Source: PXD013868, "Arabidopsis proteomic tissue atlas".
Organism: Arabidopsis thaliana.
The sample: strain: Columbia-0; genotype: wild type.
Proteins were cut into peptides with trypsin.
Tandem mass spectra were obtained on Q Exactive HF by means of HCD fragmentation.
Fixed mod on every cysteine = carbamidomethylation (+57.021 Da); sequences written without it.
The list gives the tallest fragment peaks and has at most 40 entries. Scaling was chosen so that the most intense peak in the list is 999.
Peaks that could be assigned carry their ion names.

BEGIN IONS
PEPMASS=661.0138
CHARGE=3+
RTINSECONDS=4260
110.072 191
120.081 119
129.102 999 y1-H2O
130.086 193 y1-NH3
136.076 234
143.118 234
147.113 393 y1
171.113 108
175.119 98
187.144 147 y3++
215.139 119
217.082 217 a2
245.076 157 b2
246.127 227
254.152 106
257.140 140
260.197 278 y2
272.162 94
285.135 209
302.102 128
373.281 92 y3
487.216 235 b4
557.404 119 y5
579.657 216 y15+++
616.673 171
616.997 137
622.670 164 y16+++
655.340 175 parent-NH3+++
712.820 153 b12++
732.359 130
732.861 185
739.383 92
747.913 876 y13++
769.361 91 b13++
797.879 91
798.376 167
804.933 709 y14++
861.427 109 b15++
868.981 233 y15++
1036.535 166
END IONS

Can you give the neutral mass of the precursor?
Computed: 1980.020 Da. Method: (m/z − 1.00728) × 3.

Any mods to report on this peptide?
Negative.

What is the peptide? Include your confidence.
DEKNPRPLDEDDIALLK, 99%